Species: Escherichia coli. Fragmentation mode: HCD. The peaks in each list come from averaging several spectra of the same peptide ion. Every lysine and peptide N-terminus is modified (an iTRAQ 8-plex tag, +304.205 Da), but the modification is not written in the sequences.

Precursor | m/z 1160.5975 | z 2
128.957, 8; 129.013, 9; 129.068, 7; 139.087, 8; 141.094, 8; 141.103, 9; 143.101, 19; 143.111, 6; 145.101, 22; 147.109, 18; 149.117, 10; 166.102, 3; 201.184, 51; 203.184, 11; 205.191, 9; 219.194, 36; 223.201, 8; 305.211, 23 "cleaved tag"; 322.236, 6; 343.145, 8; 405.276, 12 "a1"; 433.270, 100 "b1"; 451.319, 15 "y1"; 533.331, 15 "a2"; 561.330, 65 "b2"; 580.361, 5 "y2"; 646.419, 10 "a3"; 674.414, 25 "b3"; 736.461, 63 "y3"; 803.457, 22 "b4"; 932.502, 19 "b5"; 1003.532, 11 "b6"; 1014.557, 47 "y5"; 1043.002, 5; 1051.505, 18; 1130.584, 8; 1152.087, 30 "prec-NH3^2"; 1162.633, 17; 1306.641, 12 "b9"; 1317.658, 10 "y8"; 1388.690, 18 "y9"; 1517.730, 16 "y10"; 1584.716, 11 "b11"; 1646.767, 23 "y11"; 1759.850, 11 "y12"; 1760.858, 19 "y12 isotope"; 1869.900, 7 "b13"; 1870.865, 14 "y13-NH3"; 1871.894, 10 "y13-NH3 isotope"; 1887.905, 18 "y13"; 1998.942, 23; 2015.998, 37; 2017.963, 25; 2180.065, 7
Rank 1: QQIEEATSDYDREK (confidence 99%)
Mods: only the fixed ones
Chemical formula: C84[13C]14H158N26[15N]2O36
Backbone bonds with an ion: 10 of 13
Source protein: Chaperonin GroEL (groEL, P0A6F5)
Position in protein: 351-364
Species: Escherichia coli